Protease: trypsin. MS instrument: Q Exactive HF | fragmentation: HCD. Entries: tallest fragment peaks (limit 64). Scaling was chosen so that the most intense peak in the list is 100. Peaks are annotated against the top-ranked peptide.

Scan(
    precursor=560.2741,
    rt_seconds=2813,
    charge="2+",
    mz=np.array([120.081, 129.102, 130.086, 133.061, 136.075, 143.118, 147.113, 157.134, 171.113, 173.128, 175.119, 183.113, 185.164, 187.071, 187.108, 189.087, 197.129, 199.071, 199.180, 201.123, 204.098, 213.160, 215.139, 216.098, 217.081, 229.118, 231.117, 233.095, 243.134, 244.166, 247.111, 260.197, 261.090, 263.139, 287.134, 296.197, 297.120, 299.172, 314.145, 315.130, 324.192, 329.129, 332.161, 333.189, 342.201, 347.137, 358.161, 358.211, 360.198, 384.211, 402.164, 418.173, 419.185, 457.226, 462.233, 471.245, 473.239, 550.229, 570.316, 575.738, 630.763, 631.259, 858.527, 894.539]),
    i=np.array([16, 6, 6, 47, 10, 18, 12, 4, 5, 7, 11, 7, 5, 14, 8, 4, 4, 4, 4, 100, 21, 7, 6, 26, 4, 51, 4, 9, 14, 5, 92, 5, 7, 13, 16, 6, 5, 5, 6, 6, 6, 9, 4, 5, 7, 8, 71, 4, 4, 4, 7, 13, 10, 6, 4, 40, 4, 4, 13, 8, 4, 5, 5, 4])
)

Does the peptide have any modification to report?
No, nothing to report.

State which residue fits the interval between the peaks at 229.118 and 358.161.
Between the peaks lies a gap of 129.043, matching glutamate (E), for which the residue mass is 129.043.

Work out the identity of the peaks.
133.061,y1
185.164,internal LV-CO
187.071,y2-NH3
201.123,a2
204.098,y2
213.160,internal LV
215.139,internal IE-CO
216.098,internal SQ
229.118,b2
231.117,internal VM
243.134,internal IE
287.134,internal SQA
314.145,y3-H2O
315.130,y3-NH3
324.192,internal ELV-H2O
329.129,internal MSQ-H2O
342.201,internal ELV
347.137,internal MSQ
358.161,b3
402.164,y4-NH3
418.173,internal MSQA
419.185,y4
471.245,b4
550.229,y5
570.316,b5

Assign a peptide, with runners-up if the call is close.
DIELVMSQAN (very high)

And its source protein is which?
Nascent polypeptide-associated complex subunit alpha (NACA, Q13765), residues 180 to 189.

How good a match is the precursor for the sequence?
Computed m/z 560.2712, giving +5.2 ppm error.

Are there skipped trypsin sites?
Missed cleavages: none.